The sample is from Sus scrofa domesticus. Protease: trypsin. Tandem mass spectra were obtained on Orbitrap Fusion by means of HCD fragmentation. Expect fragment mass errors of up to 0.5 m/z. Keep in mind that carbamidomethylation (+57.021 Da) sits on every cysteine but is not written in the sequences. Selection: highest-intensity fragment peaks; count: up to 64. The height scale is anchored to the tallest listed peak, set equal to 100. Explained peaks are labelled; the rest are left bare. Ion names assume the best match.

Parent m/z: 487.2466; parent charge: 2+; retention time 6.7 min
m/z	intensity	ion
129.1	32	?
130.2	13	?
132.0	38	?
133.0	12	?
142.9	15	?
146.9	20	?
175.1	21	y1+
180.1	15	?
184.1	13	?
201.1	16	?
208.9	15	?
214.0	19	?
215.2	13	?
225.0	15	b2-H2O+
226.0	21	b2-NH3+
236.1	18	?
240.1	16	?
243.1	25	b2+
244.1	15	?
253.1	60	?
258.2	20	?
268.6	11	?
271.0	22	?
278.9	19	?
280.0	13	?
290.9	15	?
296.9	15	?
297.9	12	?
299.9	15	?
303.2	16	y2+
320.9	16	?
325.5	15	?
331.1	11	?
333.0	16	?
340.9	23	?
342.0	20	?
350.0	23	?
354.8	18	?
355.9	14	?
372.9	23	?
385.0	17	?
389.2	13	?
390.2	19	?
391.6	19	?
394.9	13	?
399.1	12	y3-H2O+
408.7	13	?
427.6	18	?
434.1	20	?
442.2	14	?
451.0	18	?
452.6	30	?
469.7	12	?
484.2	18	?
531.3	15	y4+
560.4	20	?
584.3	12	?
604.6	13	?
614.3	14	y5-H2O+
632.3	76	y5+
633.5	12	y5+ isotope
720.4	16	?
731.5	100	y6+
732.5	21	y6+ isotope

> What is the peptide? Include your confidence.
NQVTNNQR
How sure: 0.98

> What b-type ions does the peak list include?
b2.